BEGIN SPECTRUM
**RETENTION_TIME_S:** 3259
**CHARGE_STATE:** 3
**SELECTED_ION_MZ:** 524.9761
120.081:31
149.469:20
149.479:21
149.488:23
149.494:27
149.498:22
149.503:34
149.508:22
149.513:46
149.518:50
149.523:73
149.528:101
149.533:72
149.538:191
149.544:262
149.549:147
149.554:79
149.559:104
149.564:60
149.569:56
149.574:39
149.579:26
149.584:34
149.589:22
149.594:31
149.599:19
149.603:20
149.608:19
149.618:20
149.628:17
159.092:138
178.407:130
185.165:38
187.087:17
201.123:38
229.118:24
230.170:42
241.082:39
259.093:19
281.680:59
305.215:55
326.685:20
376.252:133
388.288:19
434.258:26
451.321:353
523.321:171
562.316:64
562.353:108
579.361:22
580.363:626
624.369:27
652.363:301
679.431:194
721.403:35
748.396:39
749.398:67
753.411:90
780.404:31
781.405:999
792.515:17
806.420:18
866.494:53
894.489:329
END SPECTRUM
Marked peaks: 451.321 is y1, 580.363 is y2, 679.431 is y3, 792.515 is y4, 376.252 is b1, 523.321 is b2, 652.363 is b3, 781.405 is b4, 894.489 is b5, 562.353 is y2-H2O, 281.680 is y2-H2O++, 624.369 is a3, 753.411 is a4, 866.494 is a5, 201.123 is VE-CO internal, 229.118 is VE internal, 241.082 is EE-H2O internal, 259.093 is EE internal, 120.081 is Imm-F, 305.215 is whole tag
What it could be:
1. [TMTpro]-AFEELVEK[TMTpro] [99%]
PTMs: a TMTpro tag on the N-terminus and a TMTpro tag on K8 | Molecular formula: C60[13C]14H119N11[15N]4O21 | Calculated monoisotopic mass: 1571.9056 Da | Precursor mass error: +0.5 ppm | Bonds covered: 7 of 7 | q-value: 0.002 | Organism: Homo sapiens | Termini: one end was not made by the enzyme | Order not shown by the fragments: none

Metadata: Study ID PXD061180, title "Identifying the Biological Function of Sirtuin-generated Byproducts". Sample: Homo sapiens. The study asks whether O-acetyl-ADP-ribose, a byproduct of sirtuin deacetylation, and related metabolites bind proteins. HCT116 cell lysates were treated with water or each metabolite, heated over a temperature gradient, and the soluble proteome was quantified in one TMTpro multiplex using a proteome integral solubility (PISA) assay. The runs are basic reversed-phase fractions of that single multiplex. The digesting enzyme was trypsin. The spectra come from Orbitrap Fusion Lumos, and fragmentation was by HCD.